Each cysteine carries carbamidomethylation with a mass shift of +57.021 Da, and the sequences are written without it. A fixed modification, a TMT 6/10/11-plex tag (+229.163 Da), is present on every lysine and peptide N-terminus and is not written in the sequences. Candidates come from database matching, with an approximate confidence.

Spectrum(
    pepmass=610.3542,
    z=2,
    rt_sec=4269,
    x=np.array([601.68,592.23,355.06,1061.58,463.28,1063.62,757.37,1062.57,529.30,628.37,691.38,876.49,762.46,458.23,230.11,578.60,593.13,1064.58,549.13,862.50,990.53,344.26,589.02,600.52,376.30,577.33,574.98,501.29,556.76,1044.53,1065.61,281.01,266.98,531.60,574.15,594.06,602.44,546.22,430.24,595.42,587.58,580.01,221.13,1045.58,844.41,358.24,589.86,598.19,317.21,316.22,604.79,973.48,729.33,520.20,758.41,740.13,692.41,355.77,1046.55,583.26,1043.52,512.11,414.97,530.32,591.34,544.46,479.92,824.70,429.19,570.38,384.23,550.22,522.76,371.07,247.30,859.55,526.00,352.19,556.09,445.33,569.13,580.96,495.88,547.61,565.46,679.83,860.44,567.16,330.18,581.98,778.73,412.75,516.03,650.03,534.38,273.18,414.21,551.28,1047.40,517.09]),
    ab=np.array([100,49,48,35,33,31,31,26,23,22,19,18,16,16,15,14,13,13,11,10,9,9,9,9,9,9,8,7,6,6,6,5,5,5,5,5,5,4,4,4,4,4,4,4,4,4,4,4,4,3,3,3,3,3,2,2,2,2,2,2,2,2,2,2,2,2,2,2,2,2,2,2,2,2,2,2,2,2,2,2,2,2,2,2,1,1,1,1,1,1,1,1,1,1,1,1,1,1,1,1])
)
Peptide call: NNAVESK, confident, 98%
PTMs: only the fixed ones
Molecular formula: C46[13C]8H92N12[15N]2O17
Calculated mass: 1218.6974 Da
Mass error: -2.9 ppm
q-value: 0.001
From protein: PDZ and LIM domain protein 1 (Pdlim1, P52944)
Location: 158-164
Taxon: Rattus norvegicus
Neutral mass: 1218.694 Da
Peptide ends: one end was not made by the enzyme
Residues the ladder does not order: none
Assignments: 376.30 = y1 +K | 463.28 = y2 +S | 592.23 = y3 +E | 691.38 = y4 +V | 762.46 = y5 +A | 876.49 = y6 +N | 344.26 = b1 +N | 458.23 = b2 +N | 529.30 = b3 +A | 628.37 = b4 +V | 757.37 = b5 +E | 844.41 = b6 +S | 358.24 = y1-H2O | 316.22 = a1 | 430.24 = a2 | 501.29 = a3 | 601.68 = p-H2O++ | 530.32 = b3 M+1 | 593.13 = y3 M+1 | 692.41 = y4 M+1 | 758.41 = b5 M+1

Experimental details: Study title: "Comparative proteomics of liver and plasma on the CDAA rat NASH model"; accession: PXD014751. Sample source (organism): Rattus norvegicus. Conditions of this sample: strain: Han Wistar (RjHan:WI); time: 12 weeks on diet; diet: CDAA and CSAA animals mixed in one TMT plex. Digestion of the proteins employed trypsin. MS instrument: Orbitrap Fusion Lumos | fragmentation: CID. Fragments were measured at unit resolution, so match them within 0.5 m/z.